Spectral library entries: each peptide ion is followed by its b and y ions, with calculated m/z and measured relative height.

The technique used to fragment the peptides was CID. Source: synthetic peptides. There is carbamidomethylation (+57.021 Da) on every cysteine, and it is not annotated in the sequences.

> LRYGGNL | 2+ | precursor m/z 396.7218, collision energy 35
132.102 25 y1
246.145 7 y2
270.192 41 b2
303.166 5 y3
331.174 28 b6^2
340.180 13 y6^2
360.188 3 y4
433.256 5 b3
490.277 8 b4
523.251 48 y5
547.299 15 b5
661.342 100 b6
679.352 10 y6

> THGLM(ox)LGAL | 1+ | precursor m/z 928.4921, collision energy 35
296.135 4 b3
373.245 2 y4
409.219 7 b4
520.280 6 y5
556.255 21 b5
633.364 6 y6
669.339 41 b6
690.385 10 y7
726.360 23 b7
797.397 100 b8
827.444 3 y8

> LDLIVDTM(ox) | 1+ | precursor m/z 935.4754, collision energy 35
267.101 3 y2
342.202 19 b3
382.128 6 y3
455.286 15 b4
481.196 49 y4
554.355 67 b5
594.280 13 y5
669.382 46 b6
707.364 16 y6
770.429 100 b7
822.391 6 y7

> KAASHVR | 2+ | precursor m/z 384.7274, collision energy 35
175.119 10 y1
200.139 5 b2
249.643 2 y4^2
271.176 2 b3
274.187 3 y2
285.161 5 y5^2
320.680 27 y6^2
358.208 3 b4
411.246 7 y3
495.267 1 b5
498.278 16 y4
569.315 63 y5
594.336 8 b6
640.353 100 y6

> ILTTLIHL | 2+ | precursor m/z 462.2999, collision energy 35
227.175 76 b2
269.161 5 y2
328.223 5 b3
349.216 27 y6^2
382.245 12 y3
396.753 7 b7^2
495.329 5 y4
542.355 7 b5
596.377 10 y5
697.424 100 y6
810.508 2 y7

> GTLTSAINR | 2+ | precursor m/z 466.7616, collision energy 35
159.076 4 b2
175.119 12 y1
272.160 8 b3
289.162 36 y2
373.208 60 b4
387.727 80 y7^2
402.246 72 y3
460.240 12 b5
473.283 44 y4
531.277 28 b6
560.315 100 y5
644.361 16 b7
661.363 88 y6
758.404 8 b8
774.447 24 y7

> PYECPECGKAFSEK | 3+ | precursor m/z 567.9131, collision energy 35
261.123 21 b2
276.155 1 y2
355.198 1 y6^2
363.187 5 y3
383.708 2 y7^2
390.166 15 b3
463.724 19 y8^2
510.256 5 y4
528.245 2 y9^2
550.197 21 b4
561.223 1 b9^2
576.771 19 y10^2
581.293 11 y5
596.742 1 b10^2
647.249 2 b5
656.787 50 y11^2
670.276 1 b11^2
709.388 2 y6
713.792 34 b12^2
721.308 100 y12^2
766.409 9 y7
776.292 9 b6
778.313 8 b13^2
802.840 68 y13^2
926.440 6 y8
936.323 2 b7
993.344 1 b8
1152.535 5 y10